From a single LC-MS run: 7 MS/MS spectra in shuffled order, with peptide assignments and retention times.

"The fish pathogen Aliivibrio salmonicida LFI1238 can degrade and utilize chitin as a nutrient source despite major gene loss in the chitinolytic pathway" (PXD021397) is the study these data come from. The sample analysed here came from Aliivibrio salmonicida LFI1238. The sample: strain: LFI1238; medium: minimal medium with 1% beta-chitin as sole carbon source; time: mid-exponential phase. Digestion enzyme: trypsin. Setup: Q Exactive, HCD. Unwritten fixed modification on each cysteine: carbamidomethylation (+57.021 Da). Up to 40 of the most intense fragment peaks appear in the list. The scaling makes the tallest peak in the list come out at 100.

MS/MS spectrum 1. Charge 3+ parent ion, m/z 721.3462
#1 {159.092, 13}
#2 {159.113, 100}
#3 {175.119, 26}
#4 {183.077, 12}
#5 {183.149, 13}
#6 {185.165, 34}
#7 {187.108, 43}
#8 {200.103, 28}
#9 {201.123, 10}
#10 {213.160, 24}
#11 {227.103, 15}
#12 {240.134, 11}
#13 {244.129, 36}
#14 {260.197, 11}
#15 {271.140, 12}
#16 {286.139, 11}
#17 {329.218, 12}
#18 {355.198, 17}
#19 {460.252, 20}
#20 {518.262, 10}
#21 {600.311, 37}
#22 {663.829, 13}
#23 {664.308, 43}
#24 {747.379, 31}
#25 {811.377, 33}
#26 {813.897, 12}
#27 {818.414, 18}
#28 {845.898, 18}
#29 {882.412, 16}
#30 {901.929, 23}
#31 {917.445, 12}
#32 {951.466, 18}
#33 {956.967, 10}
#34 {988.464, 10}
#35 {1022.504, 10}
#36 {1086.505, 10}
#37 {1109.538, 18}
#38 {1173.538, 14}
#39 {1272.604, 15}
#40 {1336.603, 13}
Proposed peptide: SVGIDPEKYSGFAFGM[+15.9949]GVER
Estimated confidence: 99%
Labelled peaks:
#1 {159.092, 13} <?>
#2 {159.113, 100} <a(2)>
#3 {175.119, 26} <y(1)>
#4 {183.077, 12} <?>
#5 {183.149, 13} <?>
#6 {185.165, 34} <?>
#7 {187.108, 43} <b(2)>
#8 {200.103, 28} <?>
#9 {201.123, 10} <?>
#10 {213.160, 24} <?>
#11 {227.103, 15} <PE internal>
#12 {240.134, 11} <?>
#13 {244.129, 36} <b(3)>
#14 {260.197, 11} <?>
#15 {271.140, 12} <?>
#16 {286.139, 11} <GID internal>
#17 {329.218, 12} <?>
#18 {355.198, 17} <PEK internal>
#19 {460.252, 20} <y(4)>
#20 {518.262, 10} <PEKY internal>
#21 {600.311, 37} <y(6)-64>
#22 {663.829, 13} <?>
#23 {664.308, 43} <y(6)>
#24 {747.379, 31} <y(7)-64>
#25 {811.377, 33} <y(7)>
#26 {813.897, 12} <y(15)-64^2>
#27 {818.414, 18} <y(8)-64>
#28 {845.898, 18} <y(15)^2>
#29 {882.412, 16} <y(8)>
#30 {901.929, 23} <?>
#31 {917.445, 12} <?>
#32 {951.466, 18} <?>
#33 {956.967, 10} <?>
#34 {988.464, 10} <y(18)^2>
#35 {1022.504, 10} <y(10)-64>
#36 {1086.505, 10} <y(10)>
#37 {1109.538, 18} <y(11)-64>
#38 {1173.538, 14} <y(11)>
#39 {1272.604, 15} <y(12)-64>
#40 {1336.603, 13} <y(12)>
Recorded at 39.1 min

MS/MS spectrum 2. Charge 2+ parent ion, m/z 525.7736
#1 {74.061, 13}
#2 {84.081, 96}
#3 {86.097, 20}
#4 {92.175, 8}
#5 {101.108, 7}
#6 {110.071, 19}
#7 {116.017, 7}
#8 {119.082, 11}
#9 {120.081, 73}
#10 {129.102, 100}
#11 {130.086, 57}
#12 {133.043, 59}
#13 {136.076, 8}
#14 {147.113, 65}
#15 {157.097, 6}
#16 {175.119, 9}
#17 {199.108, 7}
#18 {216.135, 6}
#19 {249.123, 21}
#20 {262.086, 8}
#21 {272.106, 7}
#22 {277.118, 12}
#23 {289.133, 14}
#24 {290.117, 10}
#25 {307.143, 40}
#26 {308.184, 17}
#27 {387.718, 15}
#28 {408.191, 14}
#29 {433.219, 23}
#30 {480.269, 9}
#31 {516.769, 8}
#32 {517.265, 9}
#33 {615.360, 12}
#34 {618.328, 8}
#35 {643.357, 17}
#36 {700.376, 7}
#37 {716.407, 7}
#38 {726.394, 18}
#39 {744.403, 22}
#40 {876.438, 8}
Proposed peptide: FERPITCK
Estimated confidence: 99%
Labelled peaks:
#1 {74.061, 13} <imm. T>
#2 {84.081, 96} <imm. K-17>
#3 {86.097, 20} <imm. L/I>
#4 {92.175, 8} <?>
#5 {101.108, 7} <imm. K>
#6 {110.071, 19} <?>
#7 {116.017, 7} <?>
#8 {119.082, 11} <?>
#9 {120.081, 73} <imm. F>
#10 {129.102, 100} <y(1)-18>
#11 {130.086, 57} <y(1)-17>
#12 {133.043, 59} <imm. C(cam)>
#13 {136.076, 8} <?>
#14 {147.113, 65} <y(1)>
#15 {157.097, 6} <?>
#16 {175.119, 9} <?>
#17 {199.108, 7} <?>
#18 {216.135, 6} <?>
#19 {249.123, 21} <a(2)>
#20 {262.086, 8} <TC internal>
#21 {272.106, 7} <?>
#22 {277.118, 12} <b(2)>
#23 {289.133, 14} <y(2)-18>
#24 {290.117, 10} <y(2)-17>
#25 {307.143, 40} <y(2)>
#26 {308.184, 17} <?>
#27 {387.718, 15} <y(6)^2>
#28 {408.191, 14} <y(3)>
#29 {433.219, 23} <b(3)>
#30 {480.269, 9} <?>
#31 {516.769, 8} <p-18^2>
#32 {517.265, 9} <p-17^2>
#33 {615.360, 12} <a(5)>
#34 {618.328, 8} <y(5)>
#35 {643.357, 17} <b(5)>
#36 {700.376, 7} <?>
#37 {716.407, 7} <a(6)>
#38 {726.394, 18} <b(6)-18>
#39 {744.403, 22} <b(6)>
#40 {876.438, 8} <?>
Recorded at 12.9 min

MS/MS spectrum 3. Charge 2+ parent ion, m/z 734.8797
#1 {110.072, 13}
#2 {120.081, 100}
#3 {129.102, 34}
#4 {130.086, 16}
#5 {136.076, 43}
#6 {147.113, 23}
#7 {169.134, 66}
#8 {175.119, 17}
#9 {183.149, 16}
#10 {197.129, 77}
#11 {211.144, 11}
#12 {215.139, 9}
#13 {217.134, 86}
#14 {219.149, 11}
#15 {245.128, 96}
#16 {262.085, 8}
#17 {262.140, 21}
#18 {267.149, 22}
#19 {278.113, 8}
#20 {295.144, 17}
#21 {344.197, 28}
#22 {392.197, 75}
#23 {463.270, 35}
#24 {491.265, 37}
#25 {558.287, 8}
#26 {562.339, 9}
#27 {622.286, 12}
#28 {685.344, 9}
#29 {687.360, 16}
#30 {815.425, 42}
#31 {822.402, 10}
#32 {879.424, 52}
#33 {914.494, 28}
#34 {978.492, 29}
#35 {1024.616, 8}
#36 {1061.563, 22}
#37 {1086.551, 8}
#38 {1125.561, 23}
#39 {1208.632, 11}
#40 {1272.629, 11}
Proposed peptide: VPFFVGSINM[+15.9949]VDK
Estimated confidence: 99%
Labelled peaks:
#1 {110.072, 13} <?>
#2 {120.081, 100} <imm. F>
#3 {129.102, 34} <y(1)-18>
#4 {130.086, 16} <y(1)-17>
#5 {136.076, 43} <?>
#6 {147.113, 23} <y(1)>
#7 {169.134, 66} <a(2)>
#8 {175.119, 17} <?>
#9 {183.149, 16} <?>
#10 {197.129, 77} <b(2)>
#11 {211.144, 11} <?>
#12 {215.139, 9} <?>
#13 {217.134, 86} <PF-28 internal>
#14 {219.149, 11} <?>
#15 {245.128, 96} <PF internal>
#16 {262.085, 8} <NM[+15.9949] internal>
#17 {262.140, 21} <y(2)>
#18 {267.149, 22} <FF-28 internal>
#19 {278.113, 8} <?>
#20 {295.144, 17} <FF internal>
#21 {344.197, 28} <b(3)>
#22 {392.197, 75} <PFF internal>
#23 {463.270, 35} <a(4)>
#24 {491.265, 37} <b(4)>
#25 {558.287, 8} <y(5)-64>
#26 {562.339, 9} <?>
#27 {622.286, 12} <y(5)>
#28 {685.344, 9} <y(12)^2>
#29 {687.360, 16} <?>
#30 {815.425, 42} <y(8)-64>
#31 {822.402, 10} <y(7)>
#32 {879.424, 52} <y(8)>
#33 {914.494, 28} <y(9)-64>
#34 {978.492, 29} <y(9)>
#35 {1024.616, 8} <?>
#36 {1061.563, 22} <y(10)-64>
#37 {1086.551, 8} <?>
#38 {1125.561, 23} <y(10)>
#39 {1208.632, 11} <y(11)-64>
#40 {1272.629, 11} <y(11)>
Recorded at 41.0 min

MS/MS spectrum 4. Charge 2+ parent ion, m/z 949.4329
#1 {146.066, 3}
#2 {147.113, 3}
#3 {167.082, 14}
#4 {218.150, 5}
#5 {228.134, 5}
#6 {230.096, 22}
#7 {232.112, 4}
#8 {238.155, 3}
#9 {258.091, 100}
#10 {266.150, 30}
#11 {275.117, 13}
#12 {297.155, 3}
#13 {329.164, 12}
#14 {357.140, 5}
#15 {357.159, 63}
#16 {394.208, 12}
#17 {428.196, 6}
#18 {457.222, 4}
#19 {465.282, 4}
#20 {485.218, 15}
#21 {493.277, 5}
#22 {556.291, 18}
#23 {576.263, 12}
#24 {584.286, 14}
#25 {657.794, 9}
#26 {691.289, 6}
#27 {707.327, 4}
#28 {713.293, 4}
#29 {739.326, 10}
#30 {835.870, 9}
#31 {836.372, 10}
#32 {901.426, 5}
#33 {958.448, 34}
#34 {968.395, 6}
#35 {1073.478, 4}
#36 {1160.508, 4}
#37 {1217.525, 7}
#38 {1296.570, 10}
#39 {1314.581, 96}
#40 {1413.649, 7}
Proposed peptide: AGVPCVPGSDGPLDNDEAK
Estimated confidence: 99%
Labelled peaks:
#1 {146.066, 3} <?>
#2 {147.113, 3} <y(1)>
#3 {167.082, 14} <?>
#4 {218.150, 5} <y(2)>
#5 {228.134, 5} <b(3)>
#6 {230.096, 22} <PC-28 internal>
#7 {232.112, 4} <?>
#8 {238.155, 3} <?>
#9 {258.091, 100} <PC internal>
#10 {266.150, 30} <?>
#11 {275.117, 13} <?>
#12 {297.155, 3} <?>
#13 {329.164, 12} <?>
#14 {357.140, 5} <PGSD internal>
#15 {357.159, 63} <VPC internal>
#16 {394.208, 12} <?>
#17 {428.196, 6} <?>
#18 {457.222, 4} <a(5)>
#19 {465.282, 4} <?>
#20 {485.218, 15} <b(5)>
#21 {493.277, 5} <?>
#22 {556.291, 18} <a(6)>
#23 {576.263, 12} <y(5)>
#24 {584.286, 14} <b(6)>
#25 {657.794, 9} <y(13)^2>
#26 {691.289, 6} <y(6)>
#27 {707.327, 4} <y(14)^2>
#28 {713.293, 4} <?>
#29 {739.326, 10} <?>
#30 {835.870, 9} <y(16)^2>
#31 {836.372, 10} <y(16)^2 M+1>
#32 {901.426, 5} <y(8)>
#33 {958.448, 34} <y(9)>
#34 {968.395, 6} <?>
#35 {1073.478, 4} <y(10)>
#36 {1160.508, 4} <y(11)>
#37 {1217.525, 7} <y(12)>
#38 {1296.570, 10} <y(13)-18>
#39 {1314.581, 96} <y(13)>
#40 {1413.649, 7} <y(14)>
Recorded at 28.8 min

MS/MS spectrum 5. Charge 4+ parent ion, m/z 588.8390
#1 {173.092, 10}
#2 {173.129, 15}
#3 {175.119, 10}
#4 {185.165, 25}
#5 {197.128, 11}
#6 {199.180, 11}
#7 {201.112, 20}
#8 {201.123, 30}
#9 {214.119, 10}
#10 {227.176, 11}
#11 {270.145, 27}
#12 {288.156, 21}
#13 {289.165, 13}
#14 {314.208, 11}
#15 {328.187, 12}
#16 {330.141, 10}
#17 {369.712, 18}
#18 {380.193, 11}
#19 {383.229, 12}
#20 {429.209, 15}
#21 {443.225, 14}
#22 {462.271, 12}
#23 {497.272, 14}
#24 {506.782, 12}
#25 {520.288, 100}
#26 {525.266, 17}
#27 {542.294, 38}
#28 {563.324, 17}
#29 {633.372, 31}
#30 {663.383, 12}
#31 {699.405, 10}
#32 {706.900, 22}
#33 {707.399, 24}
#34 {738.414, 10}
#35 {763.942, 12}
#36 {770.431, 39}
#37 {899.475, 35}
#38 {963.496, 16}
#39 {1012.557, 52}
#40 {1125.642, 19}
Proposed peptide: LSQNVITAISSLILEHLPFTR
Estimated confidence: 99%
Labelled peaks:
#1 {173.092, 10} <TA internal>
#2 {173.129, 15} <a(2)>
#3 {175.119, 10} <y(1)>
#4 {185.165, 25} <?>
#5 {197.128, 11} <?>
#6 {199.180, 11} <LI-28 internal>
#7 {201.112, 20} <?>
#8 {201.123, 30} <b(2)>
#9 {214.119, 10} <NV internal>
#10 {227.176, 11} <LI internal>
#11 {270.145, 27} <ISS-18 internal>
#12 {288.156, 21} <ISS internal>
#13 {289.165, 13} <?>
#14 {314.208, 11} <VIT internal>
#15 {328.187, 12} <?>
#16 {330.141, 10} <SQN internal>
#17 {369.712, 18} <?>
#18 {380.193, 11} <LEH internal>
#19 {383.229, 12} <?>
#20 {429.209, 15} <SQNV internal>
#21 {443.225, 14} <b(4)>
#22 {462.271, 12} <?>
#23 {497.272, 14} <?>
#24 {506.782, 12} <y(8)^2>
#25 {520.288, 100} <y(4)>
#26 {525.266, 17} <b(5)-17>
#27 {542.294, 38} <b(5)>
#28 {563.324, 17} <y(9)^2>
#29 {633.372, 31} <y(5)>
#30 {663.383, 12} <y(11)^2>
#31 {699.405, 10} <?>
#32 {706.900, 22} <y(12)^2>
#33 {707.399, 24} <y(12)^2 M+1>
#34 {738.414, 10} <b(7)-18>
#35 {763.942, 12} <?>
#36 {770.431, 39} <y(6)>
#37 {899.475, 35} <y(7)>
#38 {963.496, 16} <?>
#39 {1012.557, 52} <y(8)>
#40 {1125.642, 19} <y(9)>
Recorded at 75.5 min

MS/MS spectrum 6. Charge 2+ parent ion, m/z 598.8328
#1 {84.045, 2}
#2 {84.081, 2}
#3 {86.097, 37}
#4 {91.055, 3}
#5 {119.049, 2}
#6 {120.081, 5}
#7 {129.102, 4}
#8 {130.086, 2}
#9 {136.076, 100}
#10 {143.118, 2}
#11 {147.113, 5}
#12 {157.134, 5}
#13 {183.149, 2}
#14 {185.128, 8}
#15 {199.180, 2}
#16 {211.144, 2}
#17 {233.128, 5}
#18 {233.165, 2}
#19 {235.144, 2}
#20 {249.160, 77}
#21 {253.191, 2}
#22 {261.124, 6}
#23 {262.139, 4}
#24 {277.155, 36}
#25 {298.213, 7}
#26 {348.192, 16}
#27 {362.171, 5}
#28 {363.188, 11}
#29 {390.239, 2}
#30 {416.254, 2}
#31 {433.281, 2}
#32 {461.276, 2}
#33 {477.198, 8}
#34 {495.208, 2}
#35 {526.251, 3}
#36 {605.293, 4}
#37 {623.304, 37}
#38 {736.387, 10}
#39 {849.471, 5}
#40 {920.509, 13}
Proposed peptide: YLALLPYTDK
Estimated confidence: 99%
Labelled peaks:
#1 {84.045, 2} <?>
#2 {84.081, 2} <imm. K-17>
#3 {86.097, 37} <imm. L/I>
#4 {91.055, 3} <?>
#5 {119.049, 2} <?>
#6 {120.081, 5} <?>
#7 {129.102, 4} <y(1)-18>
#8 {130.086, 2} <y(1)-17>
#9 {136.076, 100} <imm. Y>
#10 {143.118, 2} <?>
#11 {147.113, 5} <y(1)>
#12 {157.134, 5} <LA-28 internal>
#13 {183.149, 2} <LP-28 internal>
#14 {185.128, 8} <LA internal>
#15 {199.180, 2} <?>
#16 {211.144, 2} <LP internal>
#17 {233.128, 5} <PY-28 internal>
#18 {233.165, 2} <?>
#19 {235.144, 2} <?>
#20 {249.160, 77} <a(2)>
#21 {253.191, 2} <?>
#22 {261.124, 6} <PY internal>
#23 {262.139, 4} <y(2)>
#24 {277.155, 36} <b(2)>
#25 {298.213, 7} <LAL internal>
#26 {348.192, 16} <b(3)>
#27 {362.171, 5} <PYT internal>
#28 {363.188, 11} <y(3)>
#29 {390.239, 2} <?>
#30 {416.254, 2} <?>
#31 {433.281, 2} <a(4)>
#32 {461.276, 2} <b(4)>
#33 {477.198, 8} <PYTD internal>
#34 {495.208, 2} <?>
#35 {526.251, 3} <y(4)>
#36 {605.293, 4} <y(5)-18>
#37 {623.304, 37} <y(5)>
#38 {736.387, 10} <y(6)>
#39 {849.471, 5} <y(7)>
#40 {920.509, 13} <y(8)>
Recorded at 40.2 min

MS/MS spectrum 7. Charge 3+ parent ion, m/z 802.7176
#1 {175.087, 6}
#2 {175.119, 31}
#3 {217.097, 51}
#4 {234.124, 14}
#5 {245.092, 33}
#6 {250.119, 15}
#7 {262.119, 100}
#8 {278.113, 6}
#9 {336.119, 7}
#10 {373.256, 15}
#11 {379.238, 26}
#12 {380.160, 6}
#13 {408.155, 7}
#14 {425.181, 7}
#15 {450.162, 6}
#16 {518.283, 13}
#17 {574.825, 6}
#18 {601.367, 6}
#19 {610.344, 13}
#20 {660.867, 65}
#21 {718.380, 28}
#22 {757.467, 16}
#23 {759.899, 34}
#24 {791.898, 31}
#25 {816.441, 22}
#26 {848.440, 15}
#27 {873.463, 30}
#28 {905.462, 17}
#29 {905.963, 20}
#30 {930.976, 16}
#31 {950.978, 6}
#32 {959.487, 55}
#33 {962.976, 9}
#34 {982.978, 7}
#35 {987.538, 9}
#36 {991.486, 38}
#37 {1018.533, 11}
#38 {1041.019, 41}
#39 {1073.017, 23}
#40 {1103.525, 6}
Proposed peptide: FNYGDNLM[+15.9949]DTAIYDRVEVVR
Estimated confidence: 99%
Labelled peaks:
#1 {175.087, 6} <?>
#2 {175.119, 31} <y(1)>
#3 {217.097, 51} <?>
#4 {234.124, 14} <a(2)>
#5 {245.092, 33} <b(2)-17>
#6 {250.119, 15} <NY-28 internal>
#7 {262.119, 100} <b(2)>
#8 {278.113, 6} <NY internal>
#9 {336.119, 7} <YGD internal>
#10 {373.256, 15} <y(3)>
#11 {379.238, 26} <y(6)^2>
#12 {380.160, 6} <?>
#13 {408.155, 7} <b(3)-17>
#14 {425.181, 7} <b(3)>
#15 {450.162, 6} <NYGD internal>
#16 {518.283, 13} <y(8)^2>
#17 {574.825, 6} <y(9)^2>
#18 {601.367, 6} <y(5)>
#19 {610.344, 13} <y(10)^2>
#20 {660.867, 65} <y(11)^2>
#21 {718.380, 28} <y(12)^2>
#22 {757.467, 16} <y(6)>
#23 {759.899, 34} <y(13)-64^2>
#24 {791.898, 31} <y(13)^2>
#25 {816.441, 22} <y(14)-64^2>
#26 {848.440, 15} <y(14)^2>
#27 {873.463, 30} <y(15)-64^2>
#28 {905.462, 17} <y(15)^2>
#29 {905.963, 20} <y(15)^2 M+1>
#30 {930.976, 16} <y(16)-64^2>
#31 {950.978, 6} <?>
#32 {959.487, 55} <y(17)-64^2>
#33 {962.976, 9} <y(16)^2>
#34 {982.978, 7} <y(17)-17^2>
#35 {987.538, 9} <?>
#36 {991.486, 38} <y(17)^2>
#37 {1018.533, 11} <y(8)-17>
#38 {1041.019, 41} <y(18)-64^2>
#39 {1073.017, 23} <y(18)^2>
#40 {1103.525, 6} <?>
Recorded at 38.5 min